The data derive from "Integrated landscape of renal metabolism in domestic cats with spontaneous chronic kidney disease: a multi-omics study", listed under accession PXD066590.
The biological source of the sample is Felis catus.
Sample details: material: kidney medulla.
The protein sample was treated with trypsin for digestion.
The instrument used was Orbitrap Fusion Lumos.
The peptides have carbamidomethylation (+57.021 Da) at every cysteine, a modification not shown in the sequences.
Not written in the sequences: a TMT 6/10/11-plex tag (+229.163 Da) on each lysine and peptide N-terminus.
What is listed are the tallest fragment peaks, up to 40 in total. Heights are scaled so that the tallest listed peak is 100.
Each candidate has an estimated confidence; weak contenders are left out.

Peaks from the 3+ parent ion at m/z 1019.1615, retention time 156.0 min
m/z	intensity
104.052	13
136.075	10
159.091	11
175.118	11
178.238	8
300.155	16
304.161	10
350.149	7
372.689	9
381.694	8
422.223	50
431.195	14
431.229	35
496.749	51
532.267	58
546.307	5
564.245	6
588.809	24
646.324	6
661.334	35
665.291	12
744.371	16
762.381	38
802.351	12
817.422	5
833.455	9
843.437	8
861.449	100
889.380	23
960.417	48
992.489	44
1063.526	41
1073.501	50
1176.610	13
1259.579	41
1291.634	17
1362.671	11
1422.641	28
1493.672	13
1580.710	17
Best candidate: STQDTVMALDALSAYWIASHTMEER (very high)
Backbone bonds with an ion: 21 of 24
Protein's organism: Felis catus
Measured neutral mass: 3054.463 Da
Residues the ladder does not order: S1-Q3, M22-E23
Peak identities: Imm-M = 104.052, Imm-Y = 136.075, Imm-W = 159.091, y(1) = 175.118, internal ALD = 300.155, y(2) = 304.161, internal YW = 350.149, internal MALD = 431.195, b(3) = 546.307, y(4) = 564.245, b(4) = 661.334, y(5) = 665.291, b(5)-H2O = 744.371, b(5) = 762.381, y(6) = 802.351, a(6) = 833.455, b(6)-H2O = 843.437, b(6) = 861.449, y(7) = 889.380, y(8) = 960.417, b(7) = 992.489, b(8) = 1063.526, y(9) = 1073.501, b(9) = 1176.610, y(10) = 1259.579, b(10) = 1291.634, b(11) = 1362.671, y(11) = 1422.641, y(12) = 1493.672, y(13) = 1580.710